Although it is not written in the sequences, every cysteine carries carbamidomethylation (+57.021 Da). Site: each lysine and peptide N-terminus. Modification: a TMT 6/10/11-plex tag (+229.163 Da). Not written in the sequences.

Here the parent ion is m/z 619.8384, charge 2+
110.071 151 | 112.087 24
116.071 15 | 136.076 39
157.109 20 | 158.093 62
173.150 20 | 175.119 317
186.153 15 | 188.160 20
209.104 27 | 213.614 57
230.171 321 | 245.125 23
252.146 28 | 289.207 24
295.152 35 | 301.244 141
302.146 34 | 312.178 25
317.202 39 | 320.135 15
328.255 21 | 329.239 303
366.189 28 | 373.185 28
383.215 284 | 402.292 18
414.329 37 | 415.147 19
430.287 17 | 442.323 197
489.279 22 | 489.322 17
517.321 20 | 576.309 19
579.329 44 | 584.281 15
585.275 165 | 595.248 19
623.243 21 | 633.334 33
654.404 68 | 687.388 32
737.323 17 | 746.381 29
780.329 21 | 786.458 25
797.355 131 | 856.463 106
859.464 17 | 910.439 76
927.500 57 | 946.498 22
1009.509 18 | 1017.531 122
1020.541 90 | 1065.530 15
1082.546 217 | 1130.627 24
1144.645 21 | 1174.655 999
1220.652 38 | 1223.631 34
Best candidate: VIPDSDAHR, probability 99%
Formula: C50[13C]4H88N15[15N]O17
Theoretical neutral mass: 1237.6618 Da
Share of listed intensity explained: 53%
Precursor neutral mass: 1237.662 Da
Order not shown by the fragments: P3-D4, S5-D6
Peak identities: imm H 110.071, imm R-NH3 112.087, y1-H2O 157.109, y1-NH3 158.093, y1 175.119, int AH 209.104, cleaved tag 230.171, y2-NH3 295.152, a1 301.244, y2 312.178, b1 329.239, y3-NH3 366.189, y3 383.215, a2 414.329, int PDSD 415.147, b2 442.323, y5 585.275, int PDSDAH 623.243, b4 654.404, y7-NH3 780.329, y7 797.355, b6 856.463, y8 910.439, b7 927.500

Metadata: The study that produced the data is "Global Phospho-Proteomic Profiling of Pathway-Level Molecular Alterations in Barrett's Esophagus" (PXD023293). Species sampled: Homo sapiens. Protease used: trypsin. Acquisition instrument: Q Exactive HF-X. The software merged each recognised isotope cluster into one peak at charge 1.